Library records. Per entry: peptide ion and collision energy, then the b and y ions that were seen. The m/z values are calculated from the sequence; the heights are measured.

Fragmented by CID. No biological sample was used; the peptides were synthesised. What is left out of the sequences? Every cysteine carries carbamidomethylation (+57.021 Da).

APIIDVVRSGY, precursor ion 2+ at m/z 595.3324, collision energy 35
169.0972 1 b2
182.0812 3 y1
239.1026 1 y2
282.1812 16 b3
326.1347 6 y3
395.2653 17 b4
398.2034 1 y7²⁺
432.7687 5 b8²⁺
454.7455 1 y8²⁺
476.2847 4 b9²⁺
482.2358 33 y4
504.7955 10 b10²⁺
510.2922 16 b5
511.2875 7 y9²⁺
559.8138 40 y10²⁺
581.3042 33 y5
609.3607 10 b6
680.3726 31 y6
708.4291 11 b7
795.3995 100 y7
864.5302 22 b8
908.4836 71 y8
951.5622 3 b9
1008.5837 7 b10
1021.5677 23 y9
1118.6205 1 y10

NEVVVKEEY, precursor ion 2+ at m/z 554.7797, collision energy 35
182.0812 12 y1
244.0928 44 b2
311.1237 3 y2
334.1685 1 y5²⁺
335.2001 1 b6²⁺
343.1612 80 b3
383.7027 2 y6²⁺
399.7214 1 b7²⁺
433.2369 2 y7²⁺
440.1664 5 y3
442.2296 37 b4
464.2427 12 b8²⁺
497.7582 3 y8²⁺
541.2980 20 b5
568.2613 36 y4
667.3297 66 y5
669.3930 3 b6
766.3981 100 y6
798.4356 10 b7
865.4666 69 y7
927.4782 32 b8
994.5092 1 y8

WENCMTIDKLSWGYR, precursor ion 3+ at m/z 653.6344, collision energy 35
198.1055 1 y3²⁺
291.1452 1 y4²⁺
316.1292 6 b2
334.6612 1 y5²⁺
338.1823 1 y2
391.2032 1 y6²⁺
395.2037 6 y3
430.1721 1 b3
455.2507 6 y7²⁺
512.7642 7 y8²⁺
569.3062 3 y9²⁺
581.2831 12 y4
589.7521 2 b9²⁺
590.2028 2 b4
619.8300 6 y10²⁺
646.2941 3 b10²⁺
668.3151 16 y5
685.3503 5 y11²⁺
689.8101 2 b11²⁺
721.2432 1 b5
765.3656 13 y12²⁺
781.3992 6 y6
782.8498 3 b12²⁺
811.3605 1 b13²⁺
822.2909 100 b6
822.3871 100 y13²⁺
886.9084 27 y14²⁺
892.8922 5 b14²⁺
909.4941 1 y7
935.3750 1 b7
1024.5210 2 y8
1050.4020 2 b8
1137.6051 1 y9
1178.4969 1 b9
1238.6528 1 y10
1291.5809 1 b10
1369.6932 1 y11
1378.6130 1 b11
1621.7137 1 b13

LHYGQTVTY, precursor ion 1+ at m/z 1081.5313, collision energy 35
382.1973 1 y3
414.2136 11 b3
471.2350 2 b4
483.2449 1 y4
599.2936 17 b5
611.3035 1 y5
668.3250 5 y6
700.3413 20 b6
799.4097 100 b7
831.3883 16 y7
900.4574 50 b8
968.4472 9 y8

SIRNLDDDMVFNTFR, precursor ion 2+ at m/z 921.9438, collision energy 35
322.1874 2 y2
357.2245 6 b3
407.7063 1 b7²⁺
423.2350 2 y3
465.2198 1 b8²⁺
471.2674 4 b4
515.2448 1 y8²⁺
537.2780 4 y4
580.2742 2 b10²⁺
584.3515 4 b5
630.2717 1 y10²⁺
653.8085 1 b11²⁺
684.3464 13 y5
699.3784 100 b6
710.8299 1 b12²⁺
761.3538 1 b13²⁺
783.4148 8 y6
814.4053 98 b7
821.8857 7 y13²⁺
834.8879 2 b14²⁺
878.4278 9 y14²⁺
914.4553 82 y7
929.4323 37 b8
1029.4822 84 y8
1060.4728 8 b9
1144.5092 95 y9
1159.5413 16 b10
1259.5361 12 y10
1306.6096 9 b11
1372.6201 6 y11
1420.6526 4 b12
1486.6631 12 y12
1521.7002 3 b13
1642.7642 1 y13
1668.7687 6 b14

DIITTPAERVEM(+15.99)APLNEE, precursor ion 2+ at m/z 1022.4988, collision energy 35
342.2024 1 b3
391.1460 5 y3
443.2500 2 b4
499.2693 1 b9²⁺
504.2300 1 y4
544.2977 2 b5
601.2828 64 y5
602.2874 12 y10²⁺
613.3248 1 b11²⁺
641.3505 1 b6
672.3199 23 y6
686.8425 1 b12²⁺
702.3272 1 y12²⁺
712.3876 1 b7
722.3610 2 b13²⁺
750.8536 5 y13²⁺
770.8875 3 b14²⁺
801.3774 5 y14²⁺
819.3553 9 y7
827.4294 2 b15²⁺
841.4302 1 b8
851.9012 9 y15²⁺
884.4509 13 b16²⁺
908.4433 8 y16²⁺
948.3979 9 y8
948.9722 80 b17²⁺
964.9854 2 y17²⁺
997.5313 6 b9
1047.4663 2 y9
1096.5997 14 b10
1203.5674 5 y10
1225.6423 18 b11
1332.6100 3 y11
1372.6777 30 b12
1403.6471 1 y12
1443.7148 100 b13
1500.6998 33 y13
1540.7676 1 b14
1601.7476 5 y14
1653.8517 10 b15
1702.7953 2 y15
1767.8945 1 b16
1815.8793 1 y16
1896.9371 1 b17

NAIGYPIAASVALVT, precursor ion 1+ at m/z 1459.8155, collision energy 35
502.3235 1 y5
519.2562 1 b5
589.3555 1 y6
616.3090 1 b6
660.3926 1 y7
729.3930 2 b7
731.4298 1 y8
800.4301 1 b8
844.5139 1 y9
871.4672 8 b9
941.5666 6 y10
958.4993 3 b10
1057.5676 9 b11
1104.6299 1 y11
1128.6047 13 b12
1161.6514 2 y12
1241.6888 32 b13
1274.7355 1 y13
1340.7573 100 b14
1345.7726 1 y14

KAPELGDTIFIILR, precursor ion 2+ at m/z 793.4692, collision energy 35
288.2030 3 y2
297.1921 1 b3
356.1872 1 b7²⁺
401.2871 7 y3
426.2347 1 b4
438.2893 1 y7²⁺
514.3712 6 y4
524.3135 1 y9²⁺
536.7873 1 b10²⁺
539.3188 3 b5
580.8555 1 y10²⁺
593.3293 1 b11²⁺
596.3402 2 b6
645.3768 1 y11²⁺
649.8714 2 b12²⁺
661.4396 17 y5
693.9032 100 y12²⁺
706.4134 1 b13²⁺
711.3672 10 b7
729.4218 36 y13²⁺
774.5236 9 y6
812.4149 1 b8
875.5713 28 y7
925.4989 2 b9
990.5983 12 y8
1047.6198 51 y9
1072.5674 2 b10
1160.7037 37 y10
1185.6514 3 b11
1289.7463 6 y11
1298.7355 2 b12
1386.7991 22 y12
1411.8196 2 b13
1457.8362 6 y13

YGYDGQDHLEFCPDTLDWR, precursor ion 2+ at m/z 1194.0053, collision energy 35
361.1983 70 y2
384.1554 1 b3
476.2252 5 y3
499.1823 3 b4
525.2198 2 b9²⁺
556.2038 1 b5
589.3093 5 y4
605.2715 1 y9²⁺
663.2753 1 b11²⁺
684.2624 3 b6
690.3569 67 y5
726.3348 2 y11²⁺
743.2906 1 b12²⁺
791.8170 2 b13²⁺
794.8643 7 y12²⁺
799.2893 15 b7
805.3839 16 y6
852.3777 3 y13²⁺
902.4366 75 y7
916.4070 100 y14²⁺
936.3483 43 b8
956.3964 7 b16²⁺
1002.4313 16 y16²⁺
1013.9098 2 b17²⁺
1049.4323 52 b9
1062.4673 57 y8
1083.9629 12 y17²⁺
1106.9495 2 b18²⁺
1112.4736 3 y18²⁺
1178.4749 48 b10
1209.5358 46 y9
1325.5433 48 b11
1338.5784 63 y10
1451.6624 28 y11
1485.5740 39 b12
1582.6267 3 b13
1588.7213 36 y12
1697.6537 35 b14
1703.7483 12 y13
1798.7013 2 b15
1831.8068 1 y14
1888.8282 2 y15
1911.7854 5 b16

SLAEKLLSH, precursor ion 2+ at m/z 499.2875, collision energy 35
156.0768 19 y1
201.1234 30 b2
243.1088 20 y2
272.1605 9 b3
299.1896 3 y5²⁺
356.1928 13 y3
363.7109 2 y6²⁺
378.2367 1 b7²⁺
399.2294 100 y7²⁺
401.2031 8 b4
455.7715 12 y8²⁺
469.2769 22 y4
529.2980 3 b5
597.3719 29 y5
642.3821 20 b6
726.4145 28 y6
755.4662 26 b7
797.4516 81 y7
842.4982 29 b8
910.5356 1 y8

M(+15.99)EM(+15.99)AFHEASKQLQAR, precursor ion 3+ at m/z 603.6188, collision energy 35
175.1190 2 y1
244.1530 1 y4²⁺
246.1561 3 y2
277.0853 9 b2
308.1823 4 y5²⁺
372.2298 6 y6²⁺
374.2146 13 y3
390.1462 2 b6²⁺
415.7458 7 y7²⁺
424.1207 10 b3
451.2643 27 y8²⁺
454.6675 5 b7²⁺
487.2987 26 y4
490.1860 10 b8²⁺
495.1578 15 b4
515.7856 18 y9²⁺
584.3151 35 y10²⁺
615.3573 45 y5
642.2262 3 b5
657.8493 37 y11²⁺
661.7788 9 b11²⁺
693.3679 73 y12²⁺
718.3209 4 b12²⁺
743.4523 7 y6
766.8856 100 y13²⁺
779.2851 6 b6
782.3502 2 b13²⁺
817.8687 4 b14²⁺
830.4843 10 y7
831.4069 25 y14²⁺
901.5214 6 y8
908.3277 6 b7
979.3648 6 b8
1030.5640 3 y9
1066.3969 7 b9
1167.6229 1 y10
1194.4918 2 b10
1314.6913 1 y11
1435.6344 1 b12

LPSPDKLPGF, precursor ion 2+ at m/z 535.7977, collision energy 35
166.0863 3 y1
211.1441 13 b2
223.1077 3 y2
281.1734 1 y5²⁺
298.1761 14 b3
319.6790 1 b6²⁺
320.1605 60 y3
338.6869 1 y6²⁺
376.2211 1 b7²⁺
387.2133 31 y7²⁺
395.2289 1 b4
424.7475 5 b8²⁺
430.7292 38 y8²⁺
433.2445 6 y4
453.2582 5 b9²⁺
479.2556 100 y9²⁺
510.2558 2 b5
561.3395 5 y5
638.3508 9 b6
676.3665 9 y6
751.4349 31 b7
773.4192 54 y7
848.4876 1 b8
860.4512 37 y8
905.5091 4 b9
957.5040 3 y9